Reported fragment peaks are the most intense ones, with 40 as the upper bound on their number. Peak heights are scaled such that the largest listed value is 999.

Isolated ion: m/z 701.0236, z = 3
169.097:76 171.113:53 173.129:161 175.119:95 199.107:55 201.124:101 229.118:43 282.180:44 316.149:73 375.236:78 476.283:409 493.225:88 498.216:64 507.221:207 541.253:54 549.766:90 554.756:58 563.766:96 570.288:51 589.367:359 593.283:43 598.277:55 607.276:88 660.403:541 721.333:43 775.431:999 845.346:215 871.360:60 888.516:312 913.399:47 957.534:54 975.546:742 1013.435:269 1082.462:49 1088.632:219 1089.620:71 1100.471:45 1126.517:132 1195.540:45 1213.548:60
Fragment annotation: 169.097 -> internal PA, 171.113 -> a2, 173.129 -> internal LS-CO, 175.119 -> y1, 199.107 -> b2, 201.124 -> internal LS, 229.118 -> internal LD, 282.180 -> internal PAL, 316.149 -> internal SLD, 375.236 -> y3, 476.283 -> y4, 498.216 -> b8-H2O^2+, 507.221 -> b8^2+, 554.756 -> b9-H2O^2+, 563.766 -> b9^2+, 570.288 -> b4, 589.367 -> y5, 598.277 -> b10-H2O^2+, 607.276 -> b10^2+, 660.403 -> y6, 721.333 -> b12^2+, 775.431 -> y7, 845.346 -> b6, 888.516 -> y8, 957.534 -> y9-H2O, 975.546 -> y9, 1013.435 -> b8, 1088.632 -> y10, 1126.517 -> b9, 1195.540 -> b10-H2O, 1213.548 -> b10
Candidate peptides:
- TPEK(+114.04)C(+57.02)DPALSLDAITSLR | firm, 98%
Modifications: a diglycine remnant of ubiquitin on K4 and carbamidomethylation on C5 | Chemical formula: C88H149N25O32S | Monoisotopic mass: 2100.0521 Da | Precursor error: -1.5 ppm | Cleavages seen: 12 of 17 | Protein: Collagenase 3 (Mmp13, P33435) | Position in protein: 281-298 | Species: Mus musculus | Measured neutral mass: 2100.049 Da | Residues the ladder does not order: T1-P2, E3-K4, C5-D6, P7-A8, S16-L17

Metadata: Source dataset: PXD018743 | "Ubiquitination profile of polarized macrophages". The sample derives from Mus musculus. Conditions of this sample: material: macrophages; treatment: interleukin-4; extract: K-ε-GG ubiquitin remnant peptide enrichment. Proteolysis was carried out with trypsin. Peptides were fragmented with HCD and the spectra were recorded on Q Exactive.